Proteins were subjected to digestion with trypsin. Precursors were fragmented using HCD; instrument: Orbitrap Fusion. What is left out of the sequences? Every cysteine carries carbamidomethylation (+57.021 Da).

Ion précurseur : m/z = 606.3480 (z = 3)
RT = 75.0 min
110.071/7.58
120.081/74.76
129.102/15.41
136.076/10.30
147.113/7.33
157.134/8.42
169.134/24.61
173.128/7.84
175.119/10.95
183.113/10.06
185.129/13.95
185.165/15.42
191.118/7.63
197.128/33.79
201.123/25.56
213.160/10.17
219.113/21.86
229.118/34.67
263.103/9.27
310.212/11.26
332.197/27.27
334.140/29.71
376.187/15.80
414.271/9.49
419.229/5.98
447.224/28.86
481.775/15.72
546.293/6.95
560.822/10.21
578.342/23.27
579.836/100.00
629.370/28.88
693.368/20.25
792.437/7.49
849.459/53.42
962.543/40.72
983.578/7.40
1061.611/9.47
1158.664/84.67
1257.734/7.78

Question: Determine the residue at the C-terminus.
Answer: Arginine (R).

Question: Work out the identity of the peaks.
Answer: 120.08 immonium F; 157.13 internal AI-CO; 169.13 internal VP-CO; 175.12 y1; 185.13 internal AI; 185.17 internal IV-CO; 191.12 internal FA-CO; 197.13 internal VP; 201.12 a2; 213.16 internal IV; 219.11 internal FA; 229.12 b2; 263.10 internal DF; 310.21 internal IVP; 332.20 internal FAI; 334.14 internal DFA; 376.19 b3; 419.23 a4; 447.22 b4; 481.78 y9++; 578.34 y5; 579.84 y11++; 629.37 y12++; 693.37 y6; 792.44 y7; 849.46 y8; 962.54 y9; 1061.61 y10; 1158.66 y11; 1257.73 y12

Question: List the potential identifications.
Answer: IDFAIVPVIGVDGAFKR - high, 99%

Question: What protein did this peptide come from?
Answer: 5-formyltetrahydrofolate cyclo-ligase (SMUL_1123, A0AA86AKZ2, Sulfurospirillum multivorans), residues 142 to 158.

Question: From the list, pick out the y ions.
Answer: y1, y5, y6, y7, y8, y9, y10, y11 and y12.

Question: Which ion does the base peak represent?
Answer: m/z 579.836 is identified as y11++, representing the last 11 residues (PVIGVDGAFKR), charge 2+.